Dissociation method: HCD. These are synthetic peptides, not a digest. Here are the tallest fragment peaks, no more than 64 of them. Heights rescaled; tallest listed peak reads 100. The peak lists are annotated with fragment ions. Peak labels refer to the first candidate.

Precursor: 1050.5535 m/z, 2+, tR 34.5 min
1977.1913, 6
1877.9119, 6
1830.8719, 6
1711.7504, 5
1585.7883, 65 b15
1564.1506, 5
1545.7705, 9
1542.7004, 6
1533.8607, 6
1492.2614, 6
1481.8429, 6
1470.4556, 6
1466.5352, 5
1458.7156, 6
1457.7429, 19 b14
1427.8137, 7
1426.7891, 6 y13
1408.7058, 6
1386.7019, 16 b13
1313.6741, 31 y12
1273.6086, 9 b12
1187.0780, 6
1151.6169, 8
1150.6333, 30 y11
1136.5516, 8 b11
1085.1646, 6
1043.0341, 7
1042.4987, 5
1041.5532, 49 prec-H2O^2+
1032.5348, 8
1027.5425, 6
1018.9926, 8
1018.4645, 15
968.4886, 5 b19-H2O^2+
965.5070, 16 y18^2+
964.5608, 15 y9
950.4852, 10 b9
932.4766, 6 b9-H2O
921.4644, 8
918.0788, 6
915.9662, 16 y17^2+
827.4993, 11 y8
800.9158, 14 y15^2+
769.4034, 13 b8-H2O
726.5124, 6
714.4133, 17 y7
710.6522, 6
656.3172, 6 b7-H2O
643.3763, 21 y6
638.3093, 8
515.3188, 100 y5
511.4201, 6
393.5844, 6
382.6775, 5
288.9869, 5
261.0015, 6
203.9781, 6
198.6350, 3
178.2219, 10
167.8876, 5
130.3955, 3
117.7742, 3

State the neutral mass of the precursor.
2099.092 Da, which is the difference m/z − 1.00728 multiplied by 2.

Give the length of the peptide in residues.
Number of residues: 20.

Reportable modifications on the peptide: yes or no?
No, nothing to report.

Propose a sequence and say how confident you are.
AVVTESSLYGEHLAQPGTLK
Est. probability: 0.99
Other possibilities: n/a

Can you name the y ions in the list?
y5, y6, y7, y8, y9, y11, y12, y13, y15, y17 and y18.

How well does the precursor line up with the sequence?
From the calculated m/z, 1050.5522, an error of +1.2 ppm follows.